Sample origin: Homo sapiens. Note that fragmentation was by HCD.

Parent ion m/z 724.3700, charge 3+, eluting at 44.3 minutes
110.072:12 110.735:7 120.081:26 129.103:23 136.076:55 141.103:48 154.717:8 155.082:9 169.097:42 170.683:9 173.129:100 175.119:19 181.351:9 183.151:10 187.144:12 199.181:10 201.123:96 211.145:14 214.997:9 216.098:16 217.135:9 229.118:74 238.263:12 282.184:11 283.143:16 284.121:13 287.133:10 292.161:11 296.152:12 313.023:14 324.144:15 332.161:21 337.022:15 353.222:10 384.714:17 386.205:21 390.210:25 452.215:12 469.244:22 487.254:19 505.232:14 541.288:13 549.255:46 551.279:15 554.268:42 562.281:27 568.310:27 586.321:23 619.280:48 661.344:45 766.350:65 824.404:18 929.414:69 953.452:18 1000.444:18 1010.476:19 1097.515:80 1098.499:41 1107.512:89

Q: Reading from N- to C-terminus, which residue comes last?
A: Arginine (R).

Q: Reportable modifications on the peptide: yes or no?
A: Yes. Mods: acetylation on the N-terminus.

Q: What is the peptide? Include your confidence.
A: (ac)-HPVTNAVITVPAYFNDSQR - 0.99

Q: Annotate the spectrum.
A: 175.119 y1 | 390.210 y3 | 505.232 y4 | 619.280 y5 | 766.350 y6 | 929.414 y7 | 1000.444 y8 | 1097.515 y9 | 549.255 y9++ | 296.152 b5++ | 586.321 b11++ | 287.133 internal TNA | 332.161 internal PAY | 386.205 internal VTNA | 110.072 imm. H | 120.081 imm. F | 136.076 imm. Y

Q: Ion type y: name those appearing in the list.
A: y1, y3, y4, y5, y6, y7, y8 and y9.

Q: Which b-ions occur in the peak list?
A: b5 and b11.

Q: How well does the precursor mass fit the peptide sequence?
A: Calculated m/z: 724.3675; error: +3.4 ppm.